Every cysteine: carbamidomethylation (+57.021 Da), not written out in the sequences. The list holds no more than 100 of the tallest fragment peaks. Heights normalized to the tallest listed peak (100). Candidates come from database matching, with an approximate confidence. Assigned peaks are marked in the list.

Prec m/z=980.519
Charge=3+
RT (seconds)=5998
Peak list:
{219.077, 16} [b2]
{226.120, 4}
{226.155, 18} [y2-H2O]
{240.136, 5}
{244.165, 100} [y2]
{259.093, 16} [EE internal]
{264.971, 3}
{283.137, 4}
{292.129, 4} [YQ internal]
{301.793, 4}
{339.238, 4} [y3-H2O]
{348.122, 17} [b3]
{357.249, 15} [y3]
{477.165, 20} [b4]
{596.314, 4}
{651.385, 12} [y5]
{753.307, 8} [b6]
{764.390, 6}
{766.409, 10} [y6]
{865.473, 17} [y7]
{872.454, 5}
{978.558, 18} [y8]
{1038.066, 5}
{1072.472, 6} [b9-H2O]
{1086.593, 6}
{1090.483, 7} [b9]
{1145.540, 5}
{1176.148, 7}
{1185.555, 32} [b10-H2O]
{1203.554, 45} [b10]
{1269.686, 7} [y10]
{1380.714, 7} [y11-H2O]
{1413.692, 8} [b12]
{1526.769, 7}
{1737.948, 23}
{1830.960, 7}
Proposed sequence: SMEEIYLHSLPIKEYQIVDFFLPK
How sure: secure
Modified residues: none
Calculated monoisotopic mass: 2938.5191 Da
Share of listed intensity explained: 80%
Bonds covered: 14 of 23
Protein match: Small ribosomal subunit protein uS5 (SMACR_07419, A0A8S8ZMB3)

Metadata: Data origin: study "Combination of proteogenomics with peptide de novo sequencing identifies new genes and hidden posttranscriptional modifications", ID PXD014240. The sample is from Sordaria macrospora. Sample conditions: strain: R19027 (wild type); genotype: wild type; genome: PRJNA391581; material: mycelium; time: 7 days; medium: BMM liquid medium; method: trypsin digestion, pH 8. enzyme=trypsin.